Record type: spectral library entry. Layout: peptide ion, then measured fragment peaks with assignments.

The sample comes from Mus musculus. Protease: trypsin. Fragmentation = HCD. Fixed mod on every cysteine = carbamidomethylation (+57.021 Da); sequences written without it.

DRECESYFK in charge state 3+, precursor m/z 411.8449
(102.055,704) [E immonium]
(103.055,42)
(110.072,47)
(112.087,57) [R-NH3 immonium]
(116.017,467)
(119.049,43)
(120.081,905) [F immonium]
(129.066,112)
(129.102,914) [y1-H2O]
(130.050,192)
(130.086,592) [y1-NH3]
(133.043,299) [C(cam) immonium]
(136.076,913) [Y immonium]
(147.113,1000) [y1]
(153.066,44)
(171.076,86)
(181.061,49)
(199.071,141) [internal ES-H2O]
(199.180,70)
(201.124,42)
(209.606,60)
(213.087,74)
(217.082,42) [internal ES]
(223.108,420) [internal SY-CO]
(231.149,43)
(251.103,227) [internal SY]
(255.109,580) [b2-NH3]
(258.105,43)
(260.197,72)
(267.111,68)
(272.070,42) [internal EC-H2O]
(272.135,443) [b2]
(276.170,145) [y2-H2O]
(277.155,50) [y2-NH3]
(283.144,204)
(286.151,59) [internal RE]
(290.080,59) [internal EC]
(294.181,808) [y2]
(303.177,81)
(355.172,47)
(373.183,288) [a3]
(380.143,45) [b6-H2O++]
(383.167,68) [b3-H2O]
(384.151,56) [b3-NH3]
(400.195,66)
(401.178,463) [b3]
(418.205,361)
(452.187,43)
(457.244,242) [y3]
(458.782,63)
(470.199,254)
(515.204,46)
(516.184,49)
(533.214,274) [a4]
(534.303,69)
(543.198,70) [b4-H2O]
(544.276,302) [y4]
(561.208,365) [b4]
(562.298,186)
(597.287,61)
(655.307,125) [y5-H2O]
(662.256,129) [a5]
(673.319,43) [y5]
(690.250,121) [b5]
Confidence in the match: 99%

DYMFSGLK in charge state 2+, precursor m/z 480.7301
(102.056,88)
(104.053,158) [M immonium]
(107.050,29)
(110.072,227)
(119.050,29)
(120.081,167) [F immonium]
(129.103,311) [y1-H2O]
(130.050,25)
(130.087,125) [y1-NH3]
(135.068,34)
(136.076,540) [Y immonium]
(143.118,24)
(144.081,37)
(146.060,72)
(147.113,220) [y1]
(159.092,33)
(166.061,33)
(167.082,23)
(173.129,22)
(178.134,30)
(183.150,15)
(185.165,112)
(188.071,59)
(191.082,69)
(199.181,29)
(201.124,43)
(206.082,87)
(217.097,15) [internal FS-H2O]
(219.113,27)
(223.156,75)
(233.092,109)
(234.077,26)
(234.124,23)
(235.108,24) [internal FS]
(240.135,22) [internal SGL-H2O]
(247.108,28)
(249.160,30)
(251.103,1000) [a2]
(251.122,75) [internal MF-CO]
(251.151,128)
(258.146,47) [internal SGL]
(260.197,71) [y2]
(261.088,35) [b2-H2O]
(274.119,92) [internal FSG-H2O]
(279.098,85) [b2]
(279.117,46) [internal MF]
(292.130,63) [internal FSG]
(317.219,87) [y3]
(344.217,37)
(347.179,26)
(364.235,40)
(377.218,60)
(404.251,186) [y4]
(405.161,58)
(423.171,30) [internal MFSG]
(465.281,27)
(482.764,62)
(504.320,25)
(508.259,34)
(546.812,48)
(551.320,198) [y5]
(611.334,29)
(671.345,28)
(682.360,233) [y6]
Confidence in the match: 99%

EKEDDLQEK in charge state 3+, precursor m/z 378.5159
(101.071,35) [Q immonium]
(102.055,182) [a1]
(104.053,66)
(110.072,192)
(114.067,36)
(118.278,34)
(120.081,484)
(129.066,34)
(129.102,1000) [y1-H2O]
(130.087,437) [y1-NH3]
(133.072,38)
(135.087,42)
(136.076,427)
(143.081,58)
(144.077,40)
(145.072,175)
(147.113,719) [y1]
(151.097,103)
(155.081,34)
(156.077,33)
(157.072,166)
(174.099,40)
(179.971,38)
(183.113,177)
(195.077,49)
(200.078,34)
(201.124,61)
(204.135,134)
(212.103,134)
(213.087,33)
(217.105,67)
(222.123,64)
(225.098,126)
(226.119,36)
(229.105,48)
(230.113,35) [internal QE-CO]
(240.098,122) [internal QE-H2O]
(240.134,367) [b2-H2O]
(241.082,50)
(248.034,52)
(249.160,40)
(258.109,103) [internal QE]
(258.145,290) [b2]
(260.197,104)
(276.156,176) [y2]
(299.087,59)
(301.187,35)
(351.166,62)
(363.188,42)
(369.177,122) [b3-H2O]
(386.203,266) [y3-H2O]
(387.187,643) [b3]
(388.161,47)
(404.214,38) [y3]
(461.281,41)
(466.192,45)
(470.191,38)
(484.204,142) [b4-H2O]
(580.236,39)
(581.220,56)
(599.231,165) [b5-H2O]
(608.261,37)
(779.358,36)
(1072.023,34)
Confidence in the match: 98%